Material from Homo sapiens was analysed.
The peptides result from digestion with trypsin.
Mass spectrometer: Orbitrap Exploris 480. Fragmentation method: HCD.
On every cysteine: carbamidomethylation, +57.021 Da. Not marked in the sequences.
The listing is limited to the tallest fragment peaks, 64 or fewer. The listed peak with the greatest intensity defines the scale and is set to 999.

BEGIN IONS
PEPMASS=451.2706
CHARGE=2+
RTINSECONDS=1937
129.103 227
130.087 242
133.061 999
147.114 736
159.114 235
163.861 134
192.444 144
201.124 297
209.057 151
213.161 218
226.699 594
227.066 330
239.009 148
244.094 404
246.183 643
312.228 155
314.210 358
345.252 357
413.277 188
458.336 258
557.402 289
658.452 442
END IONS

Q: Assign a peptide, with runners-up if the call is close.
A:
1. DQTVIVVK (99%)

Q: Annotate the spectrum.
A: 129.103: y1-H2O | 130.087: y1-NH3 | 147.114: y1 | 201.124: TV internal | 213.161: VI internal | 227.066: b2-NH3 | 244.094: b2 | 246.183: y2 | 312.228: VIV internal | 314.210: TVI internal | 345.252: y3 | 413.277: TVIV internal | 458.336: y4 | 557.402: y5 | 658.452: y6

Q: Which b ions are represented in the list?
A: b2.

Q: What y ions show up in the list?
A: y1, y2, y3, y4, y5 and y6.